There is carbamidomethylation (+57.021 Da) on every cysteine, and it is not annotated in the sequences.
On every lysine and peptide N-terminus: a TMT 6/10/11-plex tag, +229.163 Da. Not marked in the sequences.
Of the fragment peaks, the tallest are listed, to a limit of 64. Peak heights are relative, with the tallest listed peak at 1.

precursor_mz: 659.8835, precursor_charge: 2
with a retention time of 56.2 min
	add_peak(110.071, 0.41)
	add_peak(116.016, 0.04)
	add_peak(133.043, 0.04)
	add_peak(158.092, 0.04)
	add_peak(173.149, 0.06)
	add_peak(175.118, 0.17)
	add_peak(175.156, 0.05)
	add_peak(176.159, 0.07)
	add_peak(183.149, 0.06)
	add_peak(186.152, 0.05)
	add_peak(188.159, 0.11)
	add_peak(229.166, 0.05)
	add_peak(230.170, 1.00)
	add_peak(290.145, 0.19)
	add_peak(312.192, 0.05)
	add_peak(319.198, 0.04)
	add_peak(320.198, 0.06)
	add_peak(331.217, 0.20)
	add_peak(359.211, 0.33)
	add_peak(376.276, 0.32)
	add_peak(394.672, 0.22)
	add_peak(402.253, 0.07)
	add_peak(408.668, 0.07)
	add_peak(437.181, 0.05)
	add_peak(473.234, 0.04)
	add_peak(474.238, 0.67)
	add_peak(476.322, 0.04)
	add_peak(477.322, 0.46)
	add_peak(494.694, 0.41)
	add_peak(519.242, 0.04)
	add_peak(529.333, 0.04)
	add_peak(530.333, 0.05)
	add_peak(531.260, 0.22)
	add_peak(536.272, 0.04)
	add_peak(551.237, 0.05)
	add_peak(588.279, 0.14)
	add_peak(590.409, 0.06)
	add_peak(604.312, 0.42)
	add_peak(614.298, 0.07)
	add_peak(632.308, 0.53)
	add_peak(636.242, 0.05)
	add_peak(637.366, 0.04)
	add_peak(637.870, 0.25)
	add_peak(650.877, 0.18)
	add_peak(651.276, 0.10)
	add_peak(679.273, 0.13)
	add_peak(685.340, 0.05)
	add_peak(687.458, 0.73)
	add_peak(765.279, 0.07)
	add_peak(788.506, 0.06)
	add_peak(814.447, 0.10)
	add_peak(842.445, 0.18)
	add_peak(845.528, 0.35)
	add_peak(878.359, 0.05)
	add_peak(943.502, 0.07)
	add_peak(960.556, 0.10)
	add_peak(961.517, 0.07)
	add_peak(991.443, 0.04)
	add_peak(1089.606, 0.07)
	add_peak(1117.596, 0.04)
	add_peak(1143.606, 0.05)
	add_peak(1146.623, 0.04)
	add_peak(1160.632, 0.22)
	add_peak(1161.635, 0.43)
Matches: {"EDGTPITK": "99%"}
Modifications: only the fixed ones; Molecular formula: C52[13C]8H101N11[15N]2O19; Monoisotopic mass: 1317.7546 Da; Precursor mass error: -1.6 ppm; Bond coverage: 7 of 7; Order not fixed by the main ion series: none
Peak labels: 376.276 [y1]; 477.322 [y2]; 590.409 [y3]; 687.458 [y4]; 788.506 [y5]; 845.528 [y6]; 960.556 [y7]; 359.211 [b1]; 474.238 [b2]; 531.260 [b3]; 632.308 [b4]; 842.445 [b6]; 614.298 [b4-H2O]; 331.217 [a1]; 604.312 [a4]; 814.447 [a6]; 650.877 [precursor-H2O²⁺]; 312.192 [int(TPI)]; 230.170 [tag ion]
Probable co-eluting peptide: ECCHGDLLECADDR (3+, m/z 660.28): 175.118 [y1]; 290.145 [y2]; 519.242 [b2]; 636.242 [y5]; 679.273 [b3]; 765.279 [y6]; 991.443 [y8]

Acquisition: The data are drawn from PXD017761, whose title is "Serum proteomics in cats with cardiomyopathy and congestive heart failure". The sample was taken from Felis catus. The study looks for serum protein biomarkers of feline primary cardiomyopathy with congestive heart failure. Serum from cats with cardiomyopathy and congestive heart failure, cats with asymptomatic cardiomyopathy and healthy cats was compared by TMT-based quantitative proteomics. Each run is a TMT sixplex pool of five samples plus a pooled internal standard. Sample details: material: serum. For digestion, trypsin was used. Data were collected on Q Exactive.